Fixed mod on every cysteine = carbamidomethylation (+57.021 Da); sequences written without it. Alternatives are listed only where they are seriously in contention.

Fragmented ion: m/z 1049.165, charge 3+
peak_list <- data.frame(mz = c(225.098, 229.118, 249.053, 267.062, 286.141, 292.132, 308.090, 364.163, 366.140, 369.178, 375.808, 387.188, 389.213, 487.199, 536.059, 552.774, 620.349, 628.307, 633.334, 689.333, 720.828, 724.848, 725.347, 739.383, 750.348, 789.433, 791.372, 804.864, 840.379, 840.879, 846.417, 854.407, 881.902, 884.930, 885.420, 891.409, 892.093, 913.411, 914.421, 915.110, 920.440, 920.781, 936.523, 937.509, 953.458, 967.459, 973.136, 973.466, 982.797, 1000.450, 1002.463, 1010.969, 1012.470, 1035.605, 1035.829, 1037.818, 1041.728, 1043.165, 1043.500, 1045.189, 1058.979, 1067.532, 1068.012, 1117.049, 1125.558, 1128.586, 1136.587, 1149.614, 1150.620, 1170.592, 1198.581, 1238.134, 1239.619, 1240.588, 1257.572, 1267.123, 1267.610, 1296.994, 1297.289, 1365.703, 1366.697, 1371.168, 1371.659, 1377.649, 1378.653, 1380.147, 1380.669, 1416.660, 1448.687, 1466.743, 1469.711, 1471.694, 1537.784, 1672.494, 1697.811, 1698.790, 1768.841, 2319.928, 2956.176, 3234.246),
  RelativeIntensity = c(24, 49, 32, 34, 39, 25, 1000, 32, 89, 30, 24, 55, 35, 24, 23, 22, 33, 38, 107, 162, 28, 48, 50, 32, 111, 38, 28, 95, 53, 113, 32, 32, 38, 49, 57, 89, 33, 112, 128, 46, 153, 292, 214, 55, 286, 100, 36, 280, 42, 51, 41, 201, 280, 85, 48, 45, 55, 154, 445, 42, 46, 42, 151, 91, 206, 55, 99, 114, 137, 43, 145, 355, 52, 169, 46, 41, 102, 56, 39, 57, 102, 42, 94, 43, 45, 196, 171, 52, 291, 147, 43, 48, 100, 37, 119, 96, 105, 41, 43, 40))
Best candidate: LDGTPEHYVIN[+0.9840]HACATSENVFRPFGQGK [0.99]
Modified residues: deamidation on N11
Chemical formula: C138H205N39O44S
Theoretical neutral mass: 3144.4723 Da
Explained intensity: 52%
Bond coverage: 20 of 27
Labelled peaks: 229.118 b2, 286.141 b3, 364.163 PEH internal, 369.178 b4-H2O, 387.188 b4, 389.213 y4, 633.334 y6, 689.333 b12++, 724.848 b13++, 725.347 b13++ M+1, 739.383 PEHYVI internal, 750.348 b7, 789.433 y7, 804.864 b14++, 840.379 b15++, 881.902 b16-H2O++, 884.930 y16++, 913.411 b8, 914.421 b8 M+1, 936.523 y8, 953.458 y17++, 973.136 y26+++, 1002.463 y18-NH3++, 1010.969 y18++, 1012.470 b9, 1043.165 precursor-H2O+++, 1043.500 precursor-NH3+++, 1067.532 y19++, 1117.049 y20++, 1125.558 b10, 1149.614 y10, 1150.620 y10 M+1, 1198.581 y21++, 1240.588 b11, 1267.123 y22++, 1365.703 y12, 1371.168 y24-H2O++, 1371.659 y24-NH3++, 1377.649 b12, 1378.653 b12 M+1, 1380.147 y24++, 1448.687 b13, 1466.743 y13, 1471.694 b26++, 1537.784 y14, 1697.811 y15, 1768.841 y16

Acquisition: Sample details: organism: Ixodes scapularis; material: saliva. The protease here was trypsin. For these measurements the instrument was Q Exactive.